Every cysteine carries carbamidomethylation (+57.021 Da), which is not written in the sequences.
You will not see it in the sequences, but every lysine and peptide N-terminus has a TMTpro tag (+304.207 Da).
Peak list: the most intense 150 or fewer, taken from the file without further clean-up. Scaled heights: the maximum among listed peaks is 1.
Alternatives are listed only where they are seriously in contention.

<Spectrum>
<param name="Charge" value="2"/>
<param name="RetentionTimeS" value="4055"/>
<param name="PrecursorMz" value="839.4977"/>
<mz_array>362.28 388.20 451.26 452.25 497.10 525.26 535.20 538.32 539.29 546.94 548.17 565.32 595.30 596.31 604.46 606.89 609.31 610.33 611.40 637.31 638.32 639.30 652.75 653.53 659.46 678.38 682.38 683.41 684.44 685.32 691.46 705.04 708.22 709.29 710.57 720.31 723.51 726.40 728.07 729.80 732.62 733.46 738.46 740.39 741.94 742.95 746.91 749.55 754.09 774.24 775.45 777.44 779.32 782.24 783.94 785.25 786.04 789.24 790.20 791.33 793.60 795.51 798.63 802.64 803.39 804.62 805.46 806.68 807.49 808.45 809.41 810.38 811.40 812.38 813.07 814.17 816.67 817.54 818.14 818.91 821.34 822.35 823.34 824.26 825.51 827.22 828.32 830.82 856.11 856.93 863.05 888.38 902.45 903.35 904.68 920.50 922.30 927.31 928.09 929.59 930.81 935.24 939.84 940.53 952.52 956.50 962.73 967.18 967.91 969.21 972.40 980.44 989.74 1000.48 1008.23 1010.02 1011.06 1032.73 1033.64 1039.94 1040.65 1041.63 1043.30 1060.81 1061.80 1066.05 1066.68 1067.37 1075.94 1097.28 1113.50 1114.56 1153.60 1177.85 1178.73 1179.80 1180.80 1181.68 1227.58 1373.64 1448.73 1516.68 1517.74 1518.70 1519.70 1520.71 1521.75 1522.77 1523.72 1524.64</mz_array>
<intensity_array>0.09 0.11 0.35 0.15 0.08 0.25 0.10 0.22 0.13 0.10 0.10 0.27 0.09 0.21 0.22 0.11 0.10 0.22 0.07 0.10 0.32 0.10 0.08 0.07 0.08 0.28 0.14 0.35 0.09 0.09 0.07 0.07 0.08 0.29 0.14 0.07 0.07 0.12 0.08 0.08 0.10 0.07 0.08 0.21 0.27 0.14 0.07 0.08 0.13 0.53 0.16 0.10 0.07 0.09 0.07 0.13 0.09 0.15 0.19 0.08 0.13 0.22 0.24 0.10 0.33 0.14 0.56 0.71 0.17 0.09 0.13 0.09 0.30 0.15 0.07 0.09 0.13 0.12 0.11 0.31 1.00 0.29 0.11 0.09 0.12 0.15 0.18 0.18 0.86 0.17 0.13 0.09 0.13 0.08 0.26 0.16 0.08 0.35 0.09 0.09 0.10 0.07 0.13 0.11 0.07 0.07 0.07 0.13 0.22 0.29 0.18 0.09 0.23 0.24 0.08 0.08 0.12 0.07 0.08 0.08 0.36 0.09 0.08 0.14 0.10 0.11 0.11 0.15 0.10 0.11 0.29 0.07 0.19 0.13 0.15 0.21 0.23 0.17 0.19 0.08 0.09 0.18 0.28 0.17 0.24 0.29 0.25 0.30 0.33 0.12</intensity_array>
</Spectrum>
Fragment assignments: y1 (451.26); y2 (565.32); y3 (678.38); y6 (1040.65); y7 (1153.60); b1 (362.28); b2 (525.26); b3 (638.32); b4 (709.29); b6 (1000.48); b7 (1113.50); b8 (1227.58); y5-NH3 (952.52); b4-H2O (691.46); a2 (497.10); a3 (610.33); b3 isotope (639.30); y6 isotope (1041.63); b7 isotope (1114.56)
Ranking: {"GYIAQYLNK": "highly likely"}
Modified residues: only the fixed ones | Chemical formula: C66[13C]14H126N14[15N]4O20 | Backbone bonds with an ion: 7 of 8 | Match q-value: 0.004 | Protein: Arginine-hydroxylase NDUFAF5, mitochondrial (NDUFAF5, Q5TEU4) | Location: 101-109 | Taxon: Homo sapiens | Order taken from the database: Q5-Y6

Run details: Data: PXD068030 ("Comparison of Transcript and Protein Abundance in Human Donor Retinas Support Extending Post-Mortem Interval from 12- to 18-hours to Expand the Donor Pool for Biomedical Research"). The sample material stems from Homo sapiens. Conditions of this sample: material: retina (macular punch inferior to fovea); mixed in multiplex: post-mortem interval 12 h and 18 h, 7 donors; fraction: high pH fraction 35% acetonitrile. The sample was digested using trypsin. Instrument: Orbitrap Eclipse, CID. Fragment m/z values are accurate only to about 0.5.